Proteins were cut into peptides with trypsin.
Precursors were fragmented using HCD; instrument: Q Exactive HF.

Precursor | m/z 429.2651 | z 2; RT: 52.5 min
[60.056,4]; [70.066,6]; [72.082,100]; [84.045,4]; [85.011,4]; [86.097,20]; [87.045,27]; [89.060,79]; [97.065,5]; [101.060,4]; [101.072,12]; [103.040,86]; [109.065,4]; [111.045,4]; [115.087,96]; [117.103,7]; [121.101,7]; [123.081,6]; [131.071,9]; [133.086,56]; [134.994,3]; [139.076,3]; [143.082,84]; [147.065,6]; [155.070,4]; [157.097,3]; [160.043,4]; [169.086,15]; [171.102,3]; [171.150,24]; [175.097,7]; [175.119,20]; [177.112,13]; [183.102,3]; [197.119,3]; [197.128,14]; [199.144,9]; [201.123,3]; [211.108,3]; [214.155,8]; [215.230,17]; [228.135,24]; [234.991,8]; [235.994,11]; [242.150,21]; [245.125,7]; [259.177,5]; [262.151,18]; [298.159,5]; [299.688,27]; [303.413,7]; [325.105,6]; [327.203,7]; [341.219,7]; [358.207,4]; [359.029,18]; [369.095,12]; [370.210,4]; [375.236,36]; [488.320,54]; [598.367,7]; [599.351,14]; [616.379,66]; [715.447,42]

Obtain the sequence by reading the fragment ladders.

Precursor: m/z 429.2651; charge: 2+; neutral mass: 856.516 Da.

Series: y; read from: C-terminus; start: water plus a proton (19.018):
y1 175.119: +156.101 = R
y2 262.151: +87.032 = S
y3 375.236: +113.085 = L/I
y4 488.320: +113.084 = L/I
y5 616.379: +128.059 = Q
y6 715.447: +99.068 = V
Subtracting the last y ion from MH+: 142.08 = possibly A + A

Stepping through the b ions from the N-terminus, beginning from a proton (1.007):
b? 143.082: +142.075 = possibly A + A
b? 242.150: +99.068 = V
b? 370.210: +128.060 = Q

Together the steps give {142.075}VQLLSR, with each open stretch written as its mass. Each L may be isoleucine.

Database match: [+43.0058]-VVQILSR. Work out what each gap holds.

[+43.0058]-V accounts for the 142.075 gap (calc. 142.074).
Whole peptide: calculated 856.513 Da, measured 856.516.

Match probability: 85%
Fragment assignments:
m/z 72.08: immonium V
m/z 84.05: immonium Q-NH3
m/z 86.10: immonium L/I
m/z 101.07: immonium Q
m/z 115.09: a1
m/z 143.08: b1
m/z 175.12: y1
m/z 201.12: int(LS)
m/z 214.16: a2
m/z 228.14: int(VQ)
m/z 242.15: b2
m/z 245.13: y2-NH3
m/z 262.15: y2
m/z 299.69: y5-H2O++
m/z 341.22: int(VQI)
m/z 358.21: y3-NH3
m/z 370.21: b3
m/z 375.24: y3
m/z 488.32: y4
m/z 598.37: y5-H2O
m/z 599.35: y5-NH3
m/z 616.38: y5
m/z 715.45: y6